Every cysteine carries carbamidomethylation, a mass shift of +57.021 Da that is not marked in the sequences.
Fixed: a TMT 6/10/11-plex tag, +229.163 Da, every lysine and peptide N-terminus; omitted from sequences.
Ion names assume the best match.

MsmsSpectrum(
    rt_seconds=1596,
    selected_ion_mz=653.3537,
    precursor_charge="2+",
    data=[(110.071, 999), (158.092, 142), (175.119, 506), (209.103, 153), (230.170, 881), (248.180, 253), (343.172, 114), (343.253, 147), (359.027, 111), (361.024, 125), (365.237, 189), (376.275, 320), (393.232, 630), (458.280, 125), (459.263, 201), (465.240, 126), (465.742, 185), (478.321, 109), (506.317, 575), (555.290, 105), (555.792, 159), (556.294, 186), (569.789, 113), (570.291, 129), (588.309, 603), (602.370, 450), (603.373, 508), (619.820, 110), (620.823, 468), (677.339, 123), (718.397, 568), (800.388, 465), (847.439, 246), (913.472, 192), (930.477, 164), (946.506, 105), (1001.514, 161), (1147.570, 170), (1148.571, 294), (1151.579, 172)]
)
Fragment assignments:
- y_1 +R, 175.119
- y_4 +VNA, 459.263
- y_5 +E, 588.309
- y_7 +PD, 800.388
- y_8 +L, 913.472
- b_1 +Y, 393.232
- b_2 +L, 506.317
- b_3 +P, 603.373
- b_4 +D, 718.397
- b_5 +E, 847.439
- b_6 +V, 946.506
- y_1-17, 158.092
- y_3-17, 343.172
- a_1, 365.237
- a_2, 478.321
- whole tag, 230.170
Suggested sequence: YLPDEVNAR
Probability correct: 99%
Modified residues: only the fixed ones
Precursor error: +0.1 ppm
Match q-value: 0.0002
Precursor neutral mass: 1304.693 Da

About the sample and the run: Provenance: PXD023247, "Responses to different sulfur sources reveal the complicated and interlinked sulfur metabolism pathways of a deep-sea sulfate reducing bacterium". Sample origin: Oceanidesulfovibrio marinus. Sample conditions: run type: fraction series; strain: CS1; material: cells. The digest was prepared with trypsin. Acquisition details: instrument Q Exactive Plus, fragmentation HCD.